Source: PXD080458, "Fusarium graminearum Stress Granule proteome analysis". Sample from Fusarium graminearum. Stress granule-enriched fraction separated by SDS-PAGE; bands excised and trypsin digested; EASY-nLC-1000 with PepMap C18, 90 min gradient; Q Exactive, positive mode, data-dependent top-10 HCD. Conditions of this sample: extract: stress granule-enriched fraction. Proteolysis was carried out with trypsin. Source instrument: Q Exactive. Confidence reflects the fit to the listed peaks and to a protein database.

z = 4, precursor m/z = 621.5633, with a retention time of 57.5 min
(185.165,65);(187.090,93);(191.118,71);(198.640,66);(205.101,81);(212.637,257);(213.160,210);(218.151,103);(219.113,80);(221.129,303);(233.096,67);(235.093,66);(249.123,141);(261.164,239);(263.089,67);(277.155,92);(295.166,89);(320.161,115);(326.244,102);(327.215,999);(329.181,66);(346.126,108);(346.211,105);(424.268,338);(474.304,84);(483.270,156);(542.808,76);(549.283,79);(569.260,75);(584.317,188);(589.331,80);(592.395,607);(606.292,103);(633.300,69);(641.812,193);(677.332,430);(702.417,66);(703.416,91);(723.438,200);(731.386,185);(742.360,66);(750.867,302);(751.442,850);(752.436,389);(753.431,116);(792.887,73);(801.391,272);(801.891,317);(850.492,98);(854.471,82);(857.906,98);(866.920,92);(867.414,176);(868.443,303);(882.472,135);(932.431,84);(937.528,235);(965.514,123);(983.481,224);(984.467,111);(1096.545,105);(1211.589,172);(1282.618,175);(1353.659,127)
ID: RVAPPVMMTFAADIDHFTHQAK
Assignment confidence: confident, 99%
Chemical formula: C111H171N31O30S2 | Precursor error: -0.3 ppm | Explained intensity: 64% | Backbone bonds with an ion: 18 of 21 | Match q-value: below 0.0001 | Order not fixed by the main ion series: R1-A3, A21-K22
Fragment annotation:
(185.165,65) unknown;(187.090,93) unknown;(191.118,71) internal-FA-CO;(198.640,66) unknown;(205.101,81) internal-MT-CO;(212.637,257) b4++;(213.160,210) unknown;(218.151,103) y2;(219.113,80) internal-FA;(221.129,303) internal-TF-CO;(233.096,67) internal-MT;(235.093,66) internal-MM-CO;(249.123,141) internal-TF;(261.164,239) b5++;(263.089,67) internal-MM;(277.155,92) unknown;(295.166,89) unknown;(320.161,115) internal-TFA;(326.244,102) unknown;(327.215,999) b3;(329.181,66) y3-NH3;(346.126,108) unknown;(346.211,105) y3;(424.268,338) b4;(474.304,84) unknown;(483.270,156) y4;(542.808,76) unknown;(549.283,79) unknown;(569.260,75) unknown;(584.317,188) y5;(589.331,80) unknown;(592.395,607) unknown;(606.292,103) y10++;(633.300,69) y11-NH3++;(641.812,193) y11++;(677.332,430) y12++;(702.417,66) unknown;(703.416,91) unknown;(723.438,200) unknown;(731.386,185) y6;(742.360,66) y13-NH3++;(750.867,302) y13++;(751.442,850) unknown;(752.436,389) unknown;(753.431,116) unknown;(792.887,73) unknown;(801.391,272) y14++;(801.891,317) y14++ isotope;(850.492,98) unknown;(854.471,82) a8;(857.906,98) y15-H2O++;(866.920,92) y15++;(867.414,176) y15++ isotope;(868.443,303) y7;(882.472,135) b8;(932.431,84) y16++;(937.528,235) unknown;(965.514,123) b9-H2O;(983.481,224) y8;(984.467,111) unknown;(1096.545,105) y9;(1211.589,172) y10;(1282.618,175) y11;(1353.659,127) y12